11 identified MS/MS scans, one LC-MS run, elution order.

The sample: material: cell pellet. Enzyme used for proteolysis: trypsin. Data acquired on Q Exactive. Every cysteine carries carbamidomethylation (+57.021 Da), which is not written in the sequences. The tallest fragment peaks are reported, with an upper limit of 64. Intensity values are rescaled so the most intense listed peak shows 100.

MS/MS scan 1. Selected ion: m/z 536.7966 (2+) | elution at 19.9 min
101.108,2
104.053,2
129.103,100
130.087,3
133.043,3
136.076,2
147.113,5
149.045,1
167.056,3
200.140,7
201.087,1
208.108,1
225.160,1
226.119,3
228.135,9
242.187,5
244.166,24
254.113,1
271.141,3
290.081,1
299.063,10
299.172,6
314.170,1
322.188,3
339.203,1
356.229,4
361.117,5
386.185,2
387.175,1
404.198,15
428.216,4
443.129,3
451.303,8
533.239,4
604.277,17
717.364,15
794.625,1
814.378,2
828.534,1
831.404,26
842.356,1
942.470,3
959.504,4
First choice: IKNIAECPK
How sure: high
Fragment assignments:
101.108,2 "Imm-K"
104.053,2 "?"
129.103,100 "y1-H2O"
130.087,3 "y1-NH3"
133.043,3 "Imm-C(cam)"
136.076,2 "?"
147.113,5 "y1"
149.045,1 "?"
167.056,3 "?"
200.140,7 "int(NI-CO)"
201.087,1 "int(AE)"
208.108,1 "?"
225.160,1 "b2-NH3"
226.119,3 "?"
228.135,9 "int(NI)"
242.187,5 "b2"
244.166,24 "y2"
254.113,1 "?"
271.141,3 "?"
290.081,1 "int(EC)"
299.063,10 "?"
299.172,6 "int(NIA)"
314.170,1 "int(IAE)"
322.188,3 "?"
339.203,1 "b3-NH3"
356.229,4 "b3"
361.117,5 "int(AEC)"
386.185,2 "y3-H2O"
387.175,1 "y3-NH3"
404.198,15 "y3"
428.216,4 "int(NIAE)"
443.129,3 "?"
451.303,8 "b4-H2O"
533.239,4 "y4"
604.277,17 "y5"
717.364,15 "y6"
794.625,1 "?"
814.378,2 "y7-NH3"
828.534,1 "?"
831.404,26 "y7"
842.356,1 "?"
942.470,3 "y8-NH3"
959.504,4 "y8"

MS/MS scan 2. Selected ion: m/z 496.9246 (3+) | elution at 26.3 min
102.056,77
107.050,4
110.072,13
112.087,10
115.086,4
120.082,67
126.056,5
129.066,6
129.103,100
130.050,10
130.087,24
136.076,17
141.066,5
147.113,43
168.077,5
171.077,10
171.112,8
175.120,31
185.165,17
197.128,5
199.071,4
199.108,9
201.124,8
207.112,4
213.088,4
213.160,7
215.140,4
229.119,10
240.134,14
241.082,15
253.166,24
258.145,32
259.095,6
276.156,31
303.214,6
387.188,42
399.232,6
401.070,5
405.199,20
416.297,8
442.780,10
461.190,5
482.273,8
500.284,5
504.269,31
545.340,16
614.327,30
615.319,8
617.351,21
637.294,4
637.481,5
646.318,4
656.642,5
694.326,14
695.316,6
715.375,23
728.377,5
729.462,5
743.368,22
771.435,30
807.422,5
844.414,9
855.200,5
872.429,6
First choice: LRETNEELVEEK
How sure: high
Fragment assignments:
102.056,77 "Imm-E"
107.050,4 "?"
110.072,13 "?"
112.087,10 "Imm-R-NH3"
115.086,4 "?"
120.082,67 "?"
126.056,5 "?"
129.066,6 "?"
129.103,100 "y1-H2O"
130.050,10 "?"
130.087,24 "y1-NH3"
136.076,17 "?"
141.066,5 "?"
147.113,43 "y1"
168.077,5 "?"
171.077,10 "?"
171.112,8 "?"
175.120,31 "?"
185.165,17 "?"
197.128,5 "?"
199.071,4 "?"
199.108,9 "?"
201.124,8 "?"
207.112,4 "?"
213.088,4 "?"
213.160,7 "?"
215.140,4 "?"
229.119,10 "?"
240.134,14 "?"
241.082,15 "?"
253.166,24 "b2-NH3"
258.145,32 "y2-H2O"
259.095,6 "?"
276.156,31 "y2"
303.214,6 "?"
387.188,42 "y3-H2O"
399.232,6 "b3"
401.070,5 "?"
405.199,20 "y3"
416.297,8 "?"
442.780,10 "?"
461.190,5 "?"
482.273,8 "b4-H2O"
500.284,5 "b4"
504.269,31 "y4"
545.340,16 "?"
614.327,30 "b5"
615.319,8 "?"
617.351,21 "y5"
637.294,4 "?"
637.481,5 "?"
646.318,4 "?"
656.642,5 "?"
694.326,14 "?"
695.316,6 "?"
715.375,23 "a6"
728.377,5 "y6-H2O"
729.462,5 "?"
743.368,22 "b6"
771.435,30 "?"
807.422,5 "?"
844.414,9 "?"
855.200,5 "?"
872.429,6 "?"

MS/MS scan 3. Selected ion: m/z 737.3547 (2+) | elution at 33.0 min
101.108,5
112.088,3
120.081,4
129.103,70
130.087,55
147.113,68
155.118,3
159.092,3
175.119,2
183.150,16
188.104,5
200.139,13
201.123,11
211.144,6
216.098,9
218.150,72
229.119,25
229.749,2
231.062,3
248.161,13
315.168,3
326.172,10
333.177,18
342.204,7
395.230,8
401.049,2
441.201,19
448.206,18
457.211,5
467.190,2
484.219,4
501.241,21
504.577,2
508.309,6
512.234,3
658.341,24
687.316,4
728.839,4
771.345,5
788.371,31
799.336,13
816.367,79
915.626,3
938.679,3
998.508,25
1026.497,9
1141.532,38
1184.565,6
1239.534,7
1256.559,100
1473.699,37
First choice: NTERWEPIDDAK
How sure: high
Fragment assignments:
101.108,5 "Imm-K"
112.088,3 "Imm-R-NH3"
120.081,4 "?"
129.103,70 "y1-H2O"
130.087,55 "y1-NH3"
147.113,68 "y1"
155.118,3 "?"
159.092,3 "Imm-W"
175.119,2 "?"
183.150,16 "int(PI-CO)"
188.104,5 "a2"
200.139,13 "y2-H2O"
201.123,11 "y2-NH3"
211.144,6 "int(PI)"
216.098,9 "b2"
218.150,72 "y2"
229.119,25 "int(ID)"
229.749,2 "?"
231.062,3 "int(DD)"
248.161,13 "?"
315.168,3 "y3-H2O"
326.172,10 "int(PID)"
333.177,18 "y3"
342.204,7 "?"
395.230,8 "?"
401.049,2 "?"
441.201,19 "int(PIDD)"
448.206,18 "y4"
457.211,5 "b7++"
467.190,2 "?"
484.219,4 "b4-NH3"
501.241,21 "b4"
504.577,2 "?"
508.309,6 "?"
512.234,3 "int(PIDDA)"
658.341,24 "y6"
687.316,4 "b5"
728.839,4 "precursor-NH3++"
771.345,5 "?"
788.371,31 "a6"
799.336,13 "b6-NH3"
816.367,79 "b6"
915.626,3 "?"
938.679,3 "?"
998.508,25 "a8"
1026.497,9 "b8"
1141.532,38 "b9"
1184.565,6 "?"
1239.534,7 "b10-NH3"
1256.559,100 "b10"
1473.699,37 "precursor"

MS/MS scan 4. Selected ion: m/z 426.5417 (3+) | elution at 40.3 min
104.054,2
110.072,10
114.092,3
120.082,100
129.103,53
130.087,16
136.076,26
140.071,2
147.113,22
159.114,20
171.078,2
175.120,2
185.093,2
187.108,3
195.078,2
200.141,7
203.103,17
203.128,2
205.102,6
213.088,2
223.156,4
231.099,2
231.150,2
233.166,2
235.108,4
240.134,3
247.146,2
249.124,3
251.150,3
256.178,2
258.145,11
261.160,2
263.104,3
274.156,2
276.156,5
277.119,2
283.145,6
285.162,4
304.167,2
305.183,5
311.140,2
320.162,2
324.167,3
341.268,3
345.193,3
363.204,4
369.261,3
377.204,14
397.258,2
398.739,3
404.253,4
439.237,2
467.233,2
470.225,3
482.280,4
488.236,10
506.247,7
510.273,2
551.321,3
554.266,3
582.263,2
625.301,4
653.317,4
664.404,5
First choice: AKYFDFETEK
How sure: high
Fragment assignments:
104.054,2 "?"
110.072,10 "?"
114.092,3 "?"
120.082,100 "Imm-F"
129.103,53 "y1-H2O"
130.087,16 "y1-NH3"
136.076,26 "Imm-Y"
140.071,2 "?"
147.113,22 "y1"
159.114,20 "?"
171.078,2 "?"
175.120,2 "?"
185.093,2 "?"
187.108,3 "?"
195.078,2 "?"
200.141,7 "b2"
203.103,17 "int(ET-CO)"
203.128,2 "?"
205.102,6 "?"
213.088,2 "int(ET-H2O)"
223.156,4 "?"
231.099,2 "int(ET)"
231.150,2 "?"
233.166,2 "?"
235.108,4 "int(FD-CO)"
240.134,3 "?"
247.146,2 "?"
249.124,3 "int(FE-CO)"
251.150,3 "?"
256.178,2 "?"
258.145,11 "y2-H2O"
261.160,2 "?"
263.104,3 "int(FD)"
274.156,2 "?"
276.156,5 "y2"
277.119,2 "int(FE)"
283.145,6 "int(YF-CO)"
285.162,4 "?"
304.167,2 "?"
305.183,5 "?"
311.140,2 "int(YF)"
320.162,2 "?"
324.167,3 "?"
341.268,3 "?"
345.193,3 "b3-H2O"
363.204,4 "b3"
369.261,3 "?"
377.204,14 "y3"
397.258,2 "?"
398.739,3 "?"
404.253,4 "?"
439.237,2 "int(KYF)"
467.233,2 "?"
470.225,3 "?"
482.280,4 "a4"
488.236,10 "y4-H2O"
506.247,7 "y4"
510.273,2 "b4"
551.321,3 "?"
554.266,3 "int(KYFD)"
582.263,2 "?"
625.301,4 "b5"
653.317,4 "y5"
664.404,5 "?"
Likely interfering peptide: SVLFVGTK (2+), giving b2 187.11, y3 305.18, y4 404.25, y5 551.32, y6 664.40

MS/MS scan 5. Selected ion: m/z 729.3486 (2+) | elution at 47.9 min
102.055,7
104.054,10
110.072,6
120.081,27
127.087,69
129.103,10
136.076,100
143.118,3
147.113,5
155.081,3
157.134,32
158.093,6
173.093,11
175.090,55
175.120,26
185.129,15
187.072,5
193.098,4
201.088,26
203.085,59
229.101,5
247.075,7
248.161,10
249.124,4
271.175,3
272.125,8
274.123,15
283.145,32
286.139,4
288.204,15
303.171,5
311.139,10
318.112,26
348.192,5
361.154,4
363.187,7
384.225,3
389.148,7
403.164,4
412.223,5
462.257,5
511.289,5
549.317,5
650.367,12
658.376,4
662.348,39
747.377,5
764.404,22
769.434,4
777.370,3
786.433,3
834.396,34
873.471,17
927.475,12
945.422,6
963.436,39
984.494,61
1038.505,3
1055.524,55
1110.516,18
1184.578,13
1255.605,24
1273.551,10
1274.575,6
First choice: AMAEAGYNTFNLR
How sure: high
Fragment assignments:
102.055,7 "Imm-E"
104.054,10 "Imm-M"
110.072,6 "?"
120.081,27 "Imm-F"
127.087,69 "?"
129.103,10 "?"
136.076,100 "Imm-Y"
143.118,3 "?"
147.113,5 "?"
155.081,3 "?"
157.134,32 "?"
158.093,6 "y1-NH3"
173.093,11 "int(AE-CO)"
175.090,55 "a2"
175.120,26 "y1"
185.129,15 "?"
187.072,5 "?"
193.098,4 "?"
201.088,26 "int(AE)"
203.085,59 "b2"
229.101,5 "?"
247.075,7 "?"
248.161,10 "?"
249.124,4 "int(TF)"
271.175,3 "y2-NH3"
272.125,8 "int(AEA)"
274.123,15 "b3"
283.145,32 "?"
286.139,4 "?"
288.204,15 "y2"
303.171,5 "?"
311.139,10 "?"
318.112,26 "?"
348.192,5 "?"
361.154,4 "?"
363.187,7 "?"
384.225,3 "?"
389.148,7 "?"
403.164,4 "b4"
412.223,5 "?"
462.257,5 "?"
511.289,5 "?"
549.317,5 "y4"
650.367,12 "y5"
658.376,4 "?"
662.348,39 "?"
747.377,5 "y6-NH3"
764.404,22 "y6"
769.434,4 "?"
777.370,3 "?"
786.433,3 "?"
834.396,34 "?"
873.471,17 "?"
927.475,12 "y7"
945.422,6 "?"
963.436,39 "?"
984.494,61 "y8"
1038.505,3 "y9-NH3"
1055.524,55 "y9"
1110.516,18 "?"
1184.578,13 "y10"
1255.605,24 "y11"
1273.551,10 "?"
1274.575,6 "?"
Likely interfering peptide: AIYFEGDSGTELR (2+), giving b2 185.13, b3 348.19, y6 662.35, y8 834.40, y9 963.44, y10 1110.52

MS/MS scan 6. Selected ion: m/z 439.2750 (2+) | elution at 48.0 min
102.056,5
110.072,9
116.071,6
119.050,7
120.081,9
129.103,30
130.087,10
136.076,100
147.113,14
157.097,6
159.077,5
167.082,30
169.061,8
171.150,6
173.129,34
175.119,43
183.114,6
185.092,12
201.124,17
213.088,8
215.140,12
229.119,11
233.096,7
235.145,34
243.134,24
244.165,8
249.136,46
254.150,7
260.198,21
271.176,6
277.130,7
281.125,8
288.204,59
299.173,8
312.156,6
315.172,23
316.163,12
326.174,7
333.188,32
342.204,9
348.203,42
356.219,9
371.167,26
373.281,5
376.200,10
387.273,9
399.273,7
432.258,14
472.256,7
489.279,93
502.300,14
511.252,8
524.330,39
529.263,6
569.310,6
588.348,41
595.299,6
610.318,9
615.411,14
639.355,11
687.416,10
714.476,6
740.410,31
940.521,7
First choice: YVELILK
How sure: high
Fragment assignments:
102.056,5 "Imm-E"
110.072,9 "?"
116.071,6 "?"
119.050,7 "?"
120.081,9 "?"
129.103,30 "y1-H2O"
130.087,10 "y1-NH3"
136.076,100 "Imm-Y"
147.113,14 "y1"
157.097,6 "?"
159.077,5 "?"
167.082,30 "?"
169.061,8 "?"
171.150,6 "?"
173.129,34 "?"
175.119,43 "?"
183.114,6 "?"
185.092,12 "?"
201.124,17 "?"
213.088,8 "?"
215.140,12 "?"
229.119,11 "?"
233.096,7 "?"
235.145,34 "a2"
243.134,24 "?"
244.165,8 "?"
249.136,46 "?"
254.150,7 "?"
260.198,21 "y2"
271.176,6 "?"
277.130,7 "?"
281.125,8 "?"
288.204,59 "?"
299.173,8 "?"
312.156,6 "?"
315.172,23 "?"
316.163,12 "?"
326.174,7 "?"
333.188,32 "?"
342.204,9 "?"
348.203,42 "?"
356.219,9 "?"
371.167,26 "?"
373.281,5 "y3"
376.200,10 "?"
387.273,9 "?"
399.273,7 "?"
432.258,14 "?"
472.256,7 "?"
489.279,93 "?"
502.300,14 "?"
511.252,8 "?"
524.330,39 "?"
529.263,6 "?"
569.310,6 "?"
588.348,41 "?"
595.299,6 "?"
610.318,9 "?"
615.411,14 "y5"
639.355,11 "?"
687.416,10 "?"
714.476,6 "y6"
740.410,31 "?"
940.521,7 "?"
Likely interfering peptide: ANIETVVVGVGTR (3+), giving y1 175.12, b3 299.17, y3 333.19, y4 432.26, y5 489.28, b5 529.26, y6 588.35, y7 687.42

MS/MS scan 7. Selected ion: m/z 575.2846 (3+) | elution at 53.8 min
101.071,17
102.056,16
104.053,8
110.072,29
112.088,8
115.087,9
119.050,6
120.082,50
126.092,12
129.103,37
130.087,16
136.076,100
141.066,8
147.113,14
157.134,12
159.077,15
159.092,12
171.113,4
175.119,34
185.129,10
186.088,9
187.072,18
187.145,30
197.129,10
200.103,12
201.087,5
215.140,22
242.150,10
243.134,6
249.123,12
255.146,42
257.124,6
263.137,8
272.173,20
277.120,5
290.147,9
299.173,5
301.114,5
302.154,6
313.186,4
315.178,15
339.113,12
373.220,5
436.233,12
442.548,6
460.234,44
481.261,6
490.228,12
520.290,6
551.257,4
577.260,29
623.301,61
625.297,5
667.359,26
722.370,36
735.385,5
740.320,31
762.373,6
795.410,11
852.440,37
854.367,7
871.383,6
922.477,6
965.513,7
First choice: TIGQDEASSIVYGMPR
How sure: fairly high
Fragment assignments:
101.071,17 "Imm-Q"
102.056,16 "Imm-E"
104.053,8 "Imm-M"
110.072,29 "?"
112.088,8 "Imm-R-NH3"
115.087,9 "?"
119.050,6 "?"
120.082,50 "?"
126.092,12 "?"
129.103,37 "?"
130.087,16 "?"
136.076,100 "Imm-Y"
141.066,8 "?"
147.113,14 "?"
157.134,12 "?"
159.077,15 "?"
159.092,12 "?"
171.113,4 "?"
175.119,34 "y1"
185.129,10 "?"
186.088,9 "?"
187.072,18 "?"
187.145,30 "a2"
197.129,10 "b2-H2O"
200.103,12 "?"
201.087,5 "?"
215.140,22 "b2"
242.150,10 "?"
243.134,6 "?"
249.123,12 "?"
255.146,42 "y2-NH3"
257.124,6 "?"
263.137,8 "?"
272.173,20 "y2"
277.120,5 "?"
290.147,9 "?"
299.173,5 "int(IGQ)"
301.114,5 "int(GQD)"
302.154,6 "?"
313.186,4 "?"
315.178,15 "?"
339.113,12 "?"
373.220,5 "?"
436.233,12 "?"
442.548,6 "?"
460.234,44 "y4"
481.261,6 "?"
490.228,12 "?"
520.290,6 "?"
551.257,4 "?"
577.260,29 "?"
623.301,61 "y5"
625.297,5 "?"
667.359,26 "?"
722.370,36 "y6"
735.385,5 "?"
740.320,31 "?"
762.373,6 "?"
795.410,11 "?"
852.440,37 "?"
854.367,7 "?"
871.383,6 "b9-H2O"
922.477,6 "y8"
965.513,7 "?"

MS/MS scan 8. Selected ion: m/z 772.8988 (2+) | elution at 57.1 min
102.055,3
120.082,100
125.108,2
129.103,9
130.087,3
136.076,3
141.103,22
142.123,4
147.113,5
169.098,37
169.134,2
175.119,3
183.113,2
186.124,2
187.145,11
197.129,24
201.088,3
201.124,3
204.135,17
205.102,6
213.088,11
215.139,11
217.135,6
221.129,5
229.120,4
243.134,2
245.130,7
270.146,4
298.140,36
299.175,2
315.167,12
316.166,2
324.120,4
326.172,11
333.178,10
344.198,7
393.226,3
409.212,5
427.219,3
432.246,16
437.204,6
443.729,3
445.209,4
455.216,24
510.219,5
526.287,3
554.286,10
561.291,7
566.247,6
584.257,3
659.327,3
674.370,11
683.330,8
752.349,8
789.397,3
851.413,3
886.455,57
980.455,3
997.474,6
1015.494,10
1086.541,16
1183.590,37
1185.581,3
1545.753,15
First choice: LTFPAEPDLEVEGK
How sure: high
Fragment assignments:
102.055,3 "Imm-E"
120.082,100 "Imm-F"
125.108,2 "?"
129.103,9 "y1-H2O"
130.087,3 "y1-NH3"
136.076,3 "?"
141.103,22 "int(PA-CO)"
142.123,4 "?"
147.113,5 "y1"
169.098,37 "int(PA)"
169.134,2 "?"
175.119,3 "?"
183.113,2 "?"
186.124,2 "y2-H2O"
187.145,11 "a2"
197.129,24 "b2-H2O"
201.088,3 "int(AE)"
201.124,3 "int(DL-CO)"
204.135,17 "y2"
205.102,6 "?"
213.088,11 "int(PD)"
215.139,11 "b2"
217.135,6 "int(FP-CO)"
221.129,5 "?"
229.120,4 "int(DL)"
243.134,2 "int(LE)"
245.130,7 "int(FP)"
270.146,4 "?"
298.140,36 "int(PAE)"
299.175,2 "?"
315.167,12 "y3-H2O"
316.166,2 "int(FPA)"
324.120,4 "?"
326.172,11 "int(PDL)"
333.178,10 "y3"
344.198,7 "b3-H2O"
393.226,3 "?"
409.212,5 "?"
427.219,3 "?"
432.246,16 "y4"
437.204,6 "?"
443.729,3 "y8++"
445.209,4 "int(FPAE)"
455.216,24 "int(EPDL)"
510.219,5 "int(PAEPD)"
526.287,3 "?"
554.286,10 "int(PDLEV)"
561.291,7 "y5"
566.247,6 "?"
584.257,3 "?"
659.327,3 "?"
674.370,11 "y6"
683.330,8 "int(PDLEVE)"
752.349,8 "?"
789.397,3 "y7"
851.413,3 "?"
886.455,57 "y8"
980.455,3 "?"
997.474,6 "y9-H2O"
1015.494,10 "y9"
1086.541,16 "y10"
1183.590,37 "y11"
1185.581,3 "?"
1545.753,15 "?"

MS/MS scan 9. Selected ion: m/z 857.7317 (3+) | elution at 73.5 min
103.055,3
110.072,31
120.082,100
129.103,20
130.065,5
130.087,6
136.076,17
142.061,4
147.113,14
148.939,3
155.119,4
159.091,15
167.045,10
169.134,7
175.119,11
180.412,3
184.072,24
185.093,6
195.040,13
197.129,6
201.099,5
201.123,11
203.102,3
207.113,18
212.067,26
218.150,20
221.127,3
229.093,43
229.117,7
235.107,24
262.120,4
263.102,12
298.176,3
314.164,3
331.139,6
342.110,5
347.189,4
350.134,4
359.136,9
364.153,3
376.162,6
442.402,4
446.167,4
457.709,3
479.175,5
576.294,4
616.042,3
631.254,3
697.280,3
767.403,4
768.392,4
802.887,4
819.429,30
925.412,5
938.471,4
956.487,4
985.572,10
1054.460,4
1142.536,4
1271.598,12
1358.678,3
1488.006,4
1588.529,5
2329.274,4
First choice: NNFSFDFTDLVEGEHPFEVEAK
How sure: fairly high
Fragment assignments:
103.055,3 "?"
110.072,31 "Imm-H"
120.082,100 "Imm-F"
129.103,20 "y1-H2O"
130.065,5 "?"
130.087,6 "y1-NH3"
136.076,17 "?"
142.061,4 "?"
147.113,14 "y1"
148.939,3 "?"
155.119,4 "?"
159.091,15 "?"
167.045,10 "?"
169.134,7 "?"
175.119,11 "?"
180.412,3 "?"
184.072,24 "?"
185.093,6 "?"
195.040,13 "?"
197.129,6 "?"
201.099,5 "a2"
201.123,11 "y2-NH3"
203.102,3 "?"
207.113,18 "int(FS-CO)"
212.067,26 "b2-NH3"
218.150,20 "y2"
221.127,3 "?"
229.093,43 "b2"
229.117,7 "int(DL)"
235.107,24 "int(FS)"
262.120,4 "int(NF)"
263.102,12 "int(FD)"
298.176,3 "?"
314.164,3 "?"
331.139,6 "?"
342.110,5 "?"
347.189,4 "y3"
350.134,4 "int(SFD)"
359.136,9 "b3-NH3"
364.153,3 "int(DFT)"
376.162,6 "b3"
442.402,4 "?"
446.167,4 "b4-NH3"
457.709,3 "?"
479.175,5 "int(DFTD)"
576.294,4 "?"
616.042,3 "?"
631.254,3 "?"
697.280,3 "?"
767.403,4 "?"
768.392,4 "?"
802.887,4 "?"
819.429,30 "y7"
925.412,5 "b16++"
938.471,4 "y8-H2O"
956.487,4 "y8"
985.572,10 "?"
1054.460,4 "b18-H2O++"
1142.536,4 "y10"
1271.598,12 "y11"
1358.678,3 "?"
1488.006,4 "?"
1588.529,5 "?"
2329.274,4 "?"

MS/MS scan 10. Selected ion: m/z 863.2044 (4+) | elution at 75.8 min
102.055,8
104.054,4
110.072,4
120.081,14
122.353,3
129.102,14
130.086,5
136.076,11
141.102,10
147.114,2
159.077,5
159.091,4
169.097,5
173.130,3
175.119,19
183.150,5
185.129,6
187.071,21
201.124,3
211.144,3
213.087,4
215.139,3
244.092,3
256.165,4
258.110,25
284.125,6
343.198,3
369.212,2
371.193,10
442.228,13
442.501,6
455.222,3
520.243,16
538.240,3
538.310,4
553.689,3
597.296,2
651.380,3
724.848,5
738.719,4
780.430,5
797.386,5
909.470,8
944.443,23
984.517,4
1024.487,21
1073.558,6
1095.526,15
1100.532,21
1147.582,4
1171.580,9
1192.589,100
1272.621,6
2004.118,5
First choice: DAALALFKDQPFKTELINELPADEEISIYR
How sure: fairly high
Fragment assignments:
102.055,8 "Imm-E"
104.054,4 "?"
110.072,4 "?"
120.081,14 "Imm-F"
122.353,3 "?"
129.102,14 "?"
130.086,5 "?"
136.076,11 "Imm-Y"
141.102,10 "int(PA-CO)"
147.114,2 "?"
159.077,5 "a2"
159.091,4 "?"
169.097,5 "int(PA)"
173.130,3 "int(IS-CO)"
175.119,19 "y1"
183.150,5 "int(LP-CO)"
185.129,6 "int(AL)"
187.071,21 "b2"
201.124,3 "int(IS)"
211.144,3 "int(LP)"
213.087,4 "?"
215.139,3 "?"
244.092,3 "int(DQ)"
256.165,4 "int(AAL)"
258.110,25 "b3"
284.125,6 "int(PAD)"
343.198,3 "a4"
369.212,2 "?"
371.193,10 "b4"
442.228,13 "b5"
442.501,6 "?"
455.222,3 "?"
520.243,16 "?"
538.240,3 "?"
538.310,4 "?"
553.689,3 "?"
597.296,2 "?"
651.380,3 "y5"
724.848,5 "?"
738.719,4 "?"
780.430,5 "y6"
797.386,5 "?"
909.470,8 "y7"
944.443,23 "?"
984.517,4 "?"
1024.487,21 "y8"
1073.558,6 "b10"
1095.526,15 "y9"
1100.532,21 "?"
1147.582,4 "?"
1171.580,9 "?"
1192.589,100 "y10"
1272.621,6 "?"
2004.118,5 "?"

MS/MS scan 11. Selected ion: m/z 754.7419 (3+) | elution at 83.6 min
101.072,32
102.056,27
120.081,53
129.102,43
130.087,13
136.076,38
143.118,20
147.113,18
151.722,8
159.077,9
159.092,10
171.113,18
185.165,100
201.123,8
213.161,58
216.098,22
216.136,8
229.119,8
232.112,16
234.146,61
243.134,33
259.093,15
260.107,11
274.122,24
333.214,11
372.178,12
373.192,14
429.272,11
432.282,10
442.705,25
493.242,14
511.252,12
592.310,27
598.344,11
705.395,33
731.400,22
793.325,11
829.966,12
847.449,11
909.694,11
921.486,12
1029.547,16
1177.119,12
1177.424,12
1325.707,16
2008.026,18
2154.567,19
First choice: VILEEFLQGIEASQLCVVSK
How sure: fairly high
Fragment assignments:
101.072,32 "Imm-Q"
102.056,27 "Imm-E"
120.081,53 "Imm-F"
129.102,43 "y1-H2O"
130.087,13 "y1-NH3"
136.076,38 "?"
143.118,20 "int(GI-CO)"
147.113,18 "y1"
151.722,8 "?"
159.077,9 "int(AS)"
159.092,10 "?"
171.113,18 "int(GI)"
185.165,100 "a2"
201.123,8 "?"
213.161,58 "b2"
216.098,22 "int(SQ)"
216.136,8 "y2-H2O"
229.119,8 "?"
232.112,16 "int(CV-CO)"
234.146,61 "y2"
243.134,33 "int(LE)"
259.093,15 "int(EE)"
260.107,11 "int(CV)"
274.122,24 "int(LC)"
333.214,11 "y3"
372.178,12 "int(LEE)"
373.192,14 "int(LCV)"
429.272,11 "?"
432.282,10 "y4"
442.705,25 "?"
493.242,14 "?"
511.252,12 "?"
592.310,27 "y5"
598.344,11 "?"
705.395,33 "y6"
731.400,22 "b6"
793.325,11 "?"
829.966,12 "?"
847.449,11 "?"
909.694,11 "?"
921.486,12 "?"
1029.547,16 "?"
1177.119,12 "?"
1177.424,12 "?"
1325.707,16 "b12-NH3"
2008.026,18 "?"
2154.567,19 "?"